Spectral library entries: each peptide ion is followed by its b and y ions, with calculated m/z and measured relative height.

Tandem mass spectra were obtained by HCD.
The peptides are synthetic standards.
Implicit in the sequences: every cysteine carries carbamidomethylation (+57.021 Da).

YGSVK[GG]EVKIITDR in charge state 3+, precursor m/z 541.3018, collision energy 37
m/z 175.119, Int. 1000 = y1
m/z 221.092, Int. 310 = b2
m/z 290.146, Int. 50 = y2
m/z 308.124, Int. 110 = b3
m/z 373.232, Int. 50 = y6++
m/z 391.194, Int. 410 = y3
m/z 487.287, Int. 60 = y8++
m/z 504.278, Int. 900 = y4
m/z 608.356, Int. 740 = y9++
m/z 617.362, Int. 910 = y5
m/z 657.891, Int. 210 = y10++
m/z 701.407, Int. 400 = y11++
m/z 729.917, Int. 560 = y12++
m/z 745.457, Int. 700 = y6
m/z 844.525, Int. 470 = y7
m/z 877.441, Int. 50 = b7
m/z 973.568, Int. 640 = y8
m/z 1215.706, Int. 180 = y9

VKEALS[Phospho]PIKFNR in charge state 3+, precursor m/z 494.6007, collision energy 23
m/z 175.119, Int. 10 = y1
m/z 228.171, Int. 200 = b2
m/z 282.666, Int. 30 = y4++
m/z 339.208, Int. 30 = y5++
m/z 357.213, Int. 50 = b3
m/z 387.735, Int. 150 = y6++
m/z 436.230, Int. 50 = y3
m/z 471.234, Int. 50 = y7++
m/z 527.776, Int. 30 = y8++
m/z 541.334, Int. 20 = b5
m/z 563.294, Int. 190 = y9++
m/z 564.325, Int. 50 = y4
m/z 627.816, Int. 1000 = y10++
m/z 691.863, Int. 180 = y11++
m/z 774.462, Int. 20 = y6

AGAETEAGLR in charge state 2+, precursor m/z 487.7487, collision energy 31
m/z 129.066, Int. 280 = b2
m/z 175.119, Int. 80 = y1
m/z 200.103, Int. 270 = b3
m/z 288.203, Int. 20 = y2
m/z 323.680, Int. 30 = y6++
m/z 329.146, Int. 90 = b4
m/z 345.224, Int. 200 = y3
m/z 388.201, Int. 20 = y7++
m/z 416.262, Int. 420 = y4
m/z 423.719, Int. 20 = y8++
m/z 430.193, Int. 20 = b5
m/z 545.304, Int. 390 = y5
m/z 559.236, Int. 10 = b6
m/z 646.352, Int. 1000 = y6
m/z 775.394, Int. 440 = y7
m/z 846.432, Int. 140 = y8
m/z 903.453, Int. 130 = y9

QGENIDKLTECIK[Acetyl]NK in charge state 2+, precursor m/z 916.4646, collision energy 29
m/z 147.113, Int. 110 = y1
m/z 186.087, Int. 70 = b2
m/z 261.156, Int. 870 = y2
m/z 315.130, Int. 120 = b3
m/z 429.173, Int. 70 = b4
m/z 431.261, Int. 760 = y3
m/z 544.345, Int. 130 = y4
m/z 645.840, Int. 90 = y10++
m/z 657.284, Int. 280 = b6
m/z 704.376, Int. 500 = y5
m/z 759.403, Int. 420 = y12++
m/z 786.390, Int. 80 = b13++
m/z 823.925, Int. 140 = y13++
m/z 833.419, Int. 360 = y6
m/z 852.435, Int. 100 = y14++
m/z 898.463, Int. 570 = b8
m/z 934.466, Int. 1000 = y7
m/z 1047.550, Int. 750 = y8
m/z 1128.553, Int. 120 = b10
m/z 1175.645, Int. 490 = y9
m/z 1290.672, Int. 820 = y10
m/z 1401.668, Int. 340 = b12
m/z 1403.756, Int. 90 = y11
m/z 1571.773, Int. 100 = b13

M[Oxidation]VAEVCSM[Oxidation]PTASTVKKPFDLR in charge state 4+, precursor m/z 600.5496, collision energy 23
m/z 247.111, Int. 80 = b2
m/z 288.203, Int. 130 = y2
m/z 318.148, Int. 50 = b3
m/z 447.191, Int. 60 = b4
m/z 487.280, Int. 160 = y13+++
m/z 536.292, Int. 30 = y14+++
m/z 546.259, Int. 80 = b5
m/z 565.303, Int. 30 = y15+++
m/z 618.646, Int. 50 = y16+++
m/z 631.367, Int. 50 = y11++
m/z 647.351, Int. 30 = y5
m/z 651.669, Int. 50 = y17+++
m/z 681.891, Int. 40 = y12++
m/z 704.665, Int. 20 = b19+++
m/z 706.290, Int. 60 = b6
m/z 718.362, Int. 90 = y19+++
m/z 730.417, Int. 1000 = y13++
m/z 751.385, Int. 10 = y20+++
m/z 793.322, Int. 50 = b7
m/z 803.935, Int. 50 = y14++
m/z 847.451, Int. 90 = y15++
m/z 927.466, Int. 30 = y16++
m/z 940.357, Int. 30 = b8
m/z 977.000, Int. 10 = y17++

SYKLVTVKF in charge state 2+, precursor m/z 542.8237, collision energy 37
m/z 166.086, Int. 1000 = y1
m/z 251.103, Int. 113 = b2
m/z 294.181, Int. 535 = y2
m/z 379.198, Int. 85 = b3
m/z 393.250, Int. 56 = y3
m/z 492.282, Int. 338 = b4
m/z 494.297, Int. 99 = y4
m/z 591.350, Int. 141 = b5
m/z 593.366, Int. 155 = y5
m/z 692.398, Int. 155 = b6
m/z 706.450, Int. 211 = y6
m/z 834.545, Int. 169 = y7

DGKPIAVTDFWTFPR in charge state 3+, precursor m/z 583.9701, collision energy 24
m/z 175.119, Int. 40 = y1
m/z 260.648, Int. 20 = y4++
m/z 272.172, Int. 220 = y2
m/z 291.666, Int. 20 = b6++
m/z 301.151, Int. 50 = b3
m/z 341.200, Int. 100 = b7++
m/z 353.687, Int. 220 = y5++
m/z 391.724, Int. 120 = b8++
m/z 419.240, Int. 430 = y3
m/z 427.221, Int. 140 = y6++
m/z 449.237, Int. 150 = b9++
m/z 484.735, Int. 10 = y7++
m/z 511.287, Int. 60 = b5
m/z 520.288, Int. 1000 = y4
m/z 522.772, Int. 80 = b10++
m/z 535.259, Int. 70 = y8++
m/z 582.325, Int. 320 = b6
m/z 584.793, Int. 20 = y9++
m/z 615.811, Int. 80 = b11++
m/z 666.335, Int. 50 = b12++
m/z 681.393, Int. 300 = b7
m/z 706.367, Int. 520 = y5
m/z 782.441, Int. 70 = b8
m/z 853.436, Int. 120 = y6
m/z 897.468, Int. 280 = b9
m/z 968.462, Int. 110 = y7
m/z 1044.536, Int. 200 = b10
m/z 1069.510, Int. 70 = y8

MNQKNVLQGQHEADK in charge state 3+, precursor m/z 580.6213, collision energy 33
m/z 147.113, Int. 709 = y1
m/z 246.091, Int. 491 = b2
m/z 262.140, Int. 200 = y2
m/z 300.143, Int. 200 = y5++
m/z 333.177, Int. 364 = y3
m/z 358.181, Int. 109 = b6++
m/z 374.149, Int. 200 = b3
m/z 392.683, Int. 236 = y7++
m/z 414.723, Int. 73 = b7++
m/z 462.219, Int. 236 = y4
m/z 513.254, Int. 309 = y9++
m/z 562.788, Int. 109 = y10++
m/z 599.278, Int. 527 = y5
m/z 616.287, Int. 291 = b5
m/z 619.810, Int. 327 = y11++
m/z 683.857, Int. 545 = y12++
m/z 704.344, Int. 91 = b12++
m/z 715.356, Int. 800 = b6
m/z 727.337, Int. 182 = y6
m/z 739.862, Int. 291 = b13++
m/z 747.887, Int. 345 = y13++
m/z 784.358, Int. 1000 = y7
m/z 797.376, Int. 418 = b14++
m/z 804.908, Int. 545 = y14++
m/z 828.440, Int. 255 = b7
m/z 912.417, Int. 491 = y8
m/z 1025.501, Int. 327 = y9
m/z 1124.569, Int. 127 = y10
m/z 1238.612, Int. 127 = y11

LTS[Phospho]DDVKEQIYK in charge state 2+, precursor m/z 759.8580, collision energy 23
m/z 147.113, Int. 310 = y1
m/z 215.139, Int. 200 = b2
m/z 310.176, Int. 880 = y2
m/z 382.137, Int. 200 = b3
m/z 423.260, Int. 260 = y3
m/z 497.164, Int. 200 = b4
m/z 551.319, Int. 330 = y4
m/z 569.293, Int. 300 = y9++
m/z 612.191, Int. 400 = b5
m/z 652.792, Int. 1000 = y10++
m/z 680.361, Int. 550 = y5
m/z 703.316, Int. 270 = y11++
m/z 808.456, Int. 550 = y6
m/z 839.355, Int. 130 = b7
m/z 907.525, Int. 410 = y7
m/z 968.397, Int. 170 = b8
m/z 1022.552, Int. 390 = y8
m/z 1096.456, Int. 130 = b9
m/z 1137.579, Int. 380 = y9
m/z 1209.540, Int. 330 = b10
m/z 1304.577, Int. 110 = y10
m/z 1372.603, Int. 240 = b11